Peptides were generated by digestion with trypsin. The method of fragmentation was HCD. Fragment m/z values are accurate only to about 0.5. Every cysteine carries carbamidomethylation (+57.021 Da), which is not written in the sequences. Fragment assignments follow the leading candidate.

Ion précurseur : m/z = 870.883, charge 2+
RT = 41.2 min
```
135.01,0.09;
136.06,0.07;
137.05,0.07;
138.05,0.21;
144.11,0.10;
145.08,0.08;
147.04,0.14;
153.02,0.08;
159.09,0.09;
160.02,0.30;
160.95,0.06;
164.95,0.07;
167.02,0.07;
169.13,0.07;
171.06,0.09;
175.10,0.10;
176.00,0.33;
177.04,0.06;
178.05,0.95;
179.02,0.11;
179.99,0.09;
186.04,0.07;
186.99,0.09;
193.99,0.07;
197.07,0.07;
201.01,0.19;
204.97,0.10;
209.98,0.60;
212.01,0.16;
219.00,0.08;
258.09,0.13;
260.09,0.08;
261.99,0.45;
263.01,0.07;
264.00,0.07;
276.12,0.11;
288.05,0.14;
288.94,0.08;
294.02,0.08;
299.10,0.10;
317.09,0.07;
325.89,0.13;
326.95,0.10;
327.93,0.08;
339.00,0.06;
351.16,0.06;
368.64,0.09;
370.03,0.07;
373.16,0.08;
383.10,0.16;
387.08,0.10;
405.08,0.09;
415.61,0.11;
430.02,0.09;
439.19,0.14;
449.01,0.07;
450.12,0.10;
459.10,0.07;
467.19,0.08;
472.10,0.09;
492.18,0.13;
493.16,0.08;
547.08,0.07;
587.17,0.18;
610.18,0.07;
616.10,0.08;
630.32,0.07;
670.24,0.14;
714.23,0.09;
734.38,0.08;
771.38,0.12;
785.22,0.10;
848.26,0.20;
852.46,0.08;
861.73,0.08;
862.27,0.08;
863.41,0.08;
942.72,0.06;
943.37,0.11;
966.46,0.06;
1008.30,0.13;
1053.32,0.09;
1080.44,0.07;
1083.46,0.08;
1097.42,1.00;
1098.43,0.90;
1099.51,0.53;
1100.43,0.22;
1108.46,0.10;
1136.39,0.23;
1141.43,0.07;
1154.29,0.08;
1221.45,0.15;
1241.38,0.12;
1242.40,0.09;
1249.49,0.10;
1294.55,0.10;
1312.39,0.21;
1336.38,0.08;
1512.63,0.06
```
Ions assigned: {"y1": 147.04, "a2": 219.00, "y2-H2O": 258.09, "y2": 276.12, "a3": 288.05, "y3-H2O": 387.08, "y3": 405.08, "a5": 472.10, "y4": 492.18, "b6": 587.17, "b7-H2O": 670.24, "b8": 848.26, "p-H2O^2+": 861.73, "b9": 1008.30, "y8": 1053.32, "b10": 1136.39, "y9": 1154.29, "a11": 1221.45, "y10": 1241.38, "y10 iso1": 1242.40, "b11": 1249.49, "y11": 1312.39, "b12": 1336.38}
Top hit: M(+15.99)VS(-18.01)IASTCCQLSEEK
Confidence: leaning, 70%
Next best: none of these (doubtful, 30%)